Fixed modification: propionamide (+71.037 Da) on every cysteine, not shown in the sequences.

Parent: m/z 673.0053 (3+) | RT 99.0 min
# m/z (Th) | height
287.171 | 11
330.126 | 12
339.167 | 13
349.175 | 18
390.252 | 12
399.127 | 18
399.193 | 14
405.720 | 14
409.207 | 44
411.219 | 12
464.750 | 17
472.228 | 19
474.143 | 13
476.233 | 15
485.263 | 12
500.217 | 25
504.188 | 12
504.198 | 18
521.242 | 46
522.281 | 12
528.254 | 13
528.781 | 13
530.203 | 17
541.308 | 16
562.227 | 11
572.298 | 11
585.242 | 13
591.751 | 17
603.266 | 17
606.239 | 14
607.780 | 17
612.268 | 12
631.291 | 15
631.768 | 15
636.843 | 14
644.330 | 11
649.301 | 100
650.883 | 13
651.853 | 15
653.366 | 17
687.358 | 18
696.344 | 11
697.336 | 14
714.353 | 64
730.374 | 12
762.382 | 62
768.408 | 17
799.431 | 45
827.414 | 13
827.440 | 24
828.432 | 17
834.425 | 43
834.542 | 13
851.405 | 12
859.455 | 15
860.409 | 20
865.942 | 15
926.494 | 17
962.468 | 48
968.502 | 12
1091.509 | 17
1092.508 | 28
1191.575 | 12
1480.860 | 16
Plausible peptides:
1) ICPVETLVEEAIQCAEK (confidence 0.90)
Intensity explained: 32% | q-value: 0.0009 | Protein: Enoyl-CoA hydratase, mitochondrial (ECHS1, P30084) | Organism: Homo sapiens
Assignments: 649.301 is y5, 714.353 is b6, 762.382 is y6, 962.468 is y8, 521.242 is y4, 500.217 is internal CPVE, 827.440 is b7, 1091.509 is y9, 631.291 is y5-18, 696.344 is b6-18

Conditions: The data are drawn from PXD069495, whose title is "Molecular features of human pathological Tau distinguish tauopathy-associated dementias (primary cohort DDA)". Derived from Homo sapiens. The sample: material: cerebral cortex; clinical group: Alzheimer disease; extract: sarkosyl-insoluble fraction. Digestion of the proteins employed trypsin. Spectra from timsTOF Pro.